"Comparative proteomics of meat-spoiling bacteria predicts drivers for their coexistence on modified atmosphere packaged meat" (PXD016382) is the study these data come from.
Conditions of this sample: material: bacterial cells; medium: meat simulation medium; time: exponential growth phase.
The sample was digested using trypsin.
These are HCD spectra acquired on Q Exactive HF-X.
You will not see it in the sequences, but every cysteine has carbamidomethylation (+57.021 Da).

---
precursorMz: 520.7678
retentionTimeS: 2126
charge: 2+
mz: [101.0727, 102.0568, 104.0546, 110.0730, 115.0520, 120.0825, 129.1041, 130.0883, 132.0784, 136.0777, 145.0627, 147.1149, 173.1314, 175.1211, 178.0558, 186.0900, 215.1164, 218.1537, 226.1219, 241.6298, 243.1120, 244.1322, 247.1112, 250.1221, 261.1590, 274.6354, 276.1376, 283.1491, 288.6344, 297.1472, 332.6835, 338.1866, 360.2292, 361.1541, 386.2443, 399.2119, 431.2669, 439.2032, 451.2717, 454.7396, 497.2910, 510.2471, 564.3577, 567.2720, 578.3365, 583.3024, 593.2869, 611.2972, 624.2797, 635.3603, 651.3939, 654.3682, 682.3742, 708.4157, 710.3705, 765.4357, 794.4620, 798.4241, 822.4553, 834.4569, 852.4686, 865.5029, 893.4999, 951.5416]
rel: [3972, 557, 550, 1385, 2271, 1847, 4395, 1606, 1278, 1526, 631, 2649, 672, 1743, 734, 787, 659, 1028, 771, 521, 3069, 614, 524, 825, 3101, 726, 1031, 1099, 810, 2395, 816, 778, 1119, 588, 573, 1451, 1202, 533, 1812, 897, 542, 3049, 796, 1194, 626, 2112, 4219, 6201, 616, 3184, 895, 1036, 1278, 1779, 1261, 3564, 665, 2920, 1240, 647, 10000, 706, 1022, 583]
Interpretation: GGQYGFAVNK
ID confidence: confident, 99%
Modified residues: none; Formula: C47H69N13O14; Calculated mass: 1039.5087 Da; Precursor error: +11.9 ppm; Cleavages seen: 8 of 9; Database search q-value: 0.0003
Ion assignments: {"y1 +K": 147.11, "y2 +N": 261.16, "y3 +V": 360.23, "y4 +A": 431.27, "y5 +F": 578.34, "y6 +G": 635.36, "y7 +Y": 798.42, "b2 +GG": 115.05, "b3 +Q": 243.11, "y1-H2O": 129.10, "y1-NH3": 130.09, "y2-NH3": 244.13, "a3": 215.12, "internal-GFA": 276.14, "internal-YGFA": 439.20, "immonium Q": 101.07, "immonium F": 120.08, "immonium Y": 136.08}